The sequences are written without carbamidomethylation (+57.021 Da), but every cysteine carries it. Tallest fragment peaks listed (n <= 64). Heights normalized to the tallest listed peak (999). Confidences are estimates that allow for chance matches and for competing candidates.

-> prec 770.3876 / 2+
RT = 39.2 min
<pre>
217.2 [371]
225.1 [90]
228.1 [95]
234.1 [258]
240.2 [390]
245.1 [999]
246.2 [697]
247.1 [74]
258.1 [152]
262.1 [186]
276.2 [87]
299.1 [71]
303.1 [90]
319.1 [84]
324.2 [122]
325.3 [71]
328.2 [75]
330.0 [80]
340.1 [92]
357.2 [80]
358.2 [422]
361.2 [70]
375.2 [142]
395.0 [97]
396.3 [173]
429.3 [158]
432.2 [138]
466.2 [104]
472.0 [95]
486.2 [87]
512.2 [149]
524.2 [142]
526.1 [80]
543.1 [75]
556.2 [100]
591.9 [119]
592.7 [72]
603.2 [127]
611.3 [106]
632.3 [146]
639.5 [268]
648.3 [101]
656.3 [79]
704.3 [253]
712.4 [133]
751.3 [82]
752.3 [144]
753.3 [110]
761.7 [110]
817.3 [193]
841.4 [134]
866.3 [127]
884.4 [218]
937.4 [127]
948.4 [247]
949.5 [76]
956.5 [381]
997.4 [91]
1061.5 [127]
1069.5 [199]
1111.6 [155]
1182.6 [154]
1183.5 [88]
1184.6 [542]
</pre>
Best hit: DELANIDHSIADVK (0.99)
Calculated monoisotopic mass: 1538.7577 Da
Cleavages seen: 8 of 13
Organism: Bacillus subtilis
Precursor neutral mass: 1538.761 Da
Fragment ions:
  361.2 y3
  432.2 y4
  632.3 y6
  884.4 y8
  997.4 y9
  1111.6 y10
  1182.6 y11
  591.9 y11^2
  245.1 b2
  358.2 b3
  429.3 b4
  543.1 b5
  656.3 b6
  340.1 b3-H2O
  526.1 b5-NH3
  217.2 a2
  1183.5 y11 iso1

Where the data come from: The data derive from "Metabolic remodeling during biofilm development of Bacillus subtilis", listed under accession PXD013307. The analysed material came from Bacillus subtilis subsp. subtilis NCIB 3610 = ATCC 6051 = DSM 10. Experimental condition: strain: NCIB 3610; material: pellicle biofilm cells; time: 28 h. The digesting enzyme was trypsin. Fragmentation technique: HCD. Fragment tolerance: 0.5 m/z.